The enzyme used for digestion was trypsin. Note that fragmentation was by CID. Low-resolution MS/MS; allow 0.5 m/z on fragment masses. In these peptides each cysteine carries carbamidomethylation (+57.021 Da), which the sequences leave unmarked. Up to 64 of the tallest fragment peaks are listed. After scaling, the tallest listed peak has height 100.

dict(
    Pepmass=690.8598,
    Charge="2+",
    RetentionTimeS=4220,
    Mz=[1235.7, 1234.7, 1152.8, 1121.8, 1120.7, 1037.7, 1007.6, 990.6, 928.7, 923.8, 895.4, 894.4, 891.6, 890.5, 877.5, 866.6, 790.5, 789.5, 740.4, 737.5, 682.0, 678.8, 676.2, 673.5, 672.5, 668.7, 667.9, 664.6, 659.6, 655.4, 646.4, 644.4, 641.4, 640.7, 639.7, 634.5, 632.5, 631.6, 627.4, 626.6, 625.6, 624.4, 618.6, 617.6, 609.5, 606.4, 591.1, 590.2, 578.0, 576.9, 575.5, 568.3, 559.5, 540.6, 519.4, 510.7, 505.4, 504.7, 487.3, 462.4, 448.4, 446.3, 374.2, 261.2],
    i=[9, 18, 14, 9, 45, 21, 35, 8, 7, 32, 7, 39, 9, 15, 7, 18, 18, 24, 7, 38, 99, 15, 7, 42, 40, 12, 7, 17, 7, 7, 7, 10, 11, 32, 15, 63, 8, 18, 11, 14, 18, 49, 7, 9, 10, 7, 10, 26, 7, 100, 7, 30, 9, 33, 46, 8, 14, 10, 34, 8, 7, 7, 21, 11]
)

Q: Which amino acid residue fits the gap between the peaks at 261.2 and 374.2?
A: The residue mass of leucine or isoleucine (L/I) is 113.1, which matches the gap of 113.0.

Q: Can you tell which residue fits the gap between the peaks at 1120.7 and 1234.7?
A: The residue matching the gap of 114.0 is asparagine (N), residue mass 114.0.

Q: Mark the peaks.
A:
* 261.2 = y2
* 374.2 = y3
* 487.3 = y4
* 624.4 = y5
* 737.5 = y6
* 866.6 = y7
* 923.8 = y8
* 462.4 = y8^2+
* 1037.7 = y9
* 519.4 = y9^2+
* 1152.8 = y10
* 576.9 = y10^2+
* 634.5 = y11^2+
* 644.4 = b6
* 894.4 = b8
* 1007.6 = b9
* 1120.7 = b10
* 1234.7 = b11
* 606.4 = y5-H2O
* 740.4 = b7-NH3
* 877.5 = b8-NH3
* 990.6 = b9-NH3
* 682.0 = p-H2O^2+
* 625.6 = y5 13C
* 895.4 = b8 13C
* 1121.8 = b10 13C
* 1235.7 = b11 13C

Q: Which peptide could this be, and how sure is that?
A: IDDNGELHLLNK, 99%

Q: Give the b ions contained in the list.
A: b6, b8, b9, b10 and b11.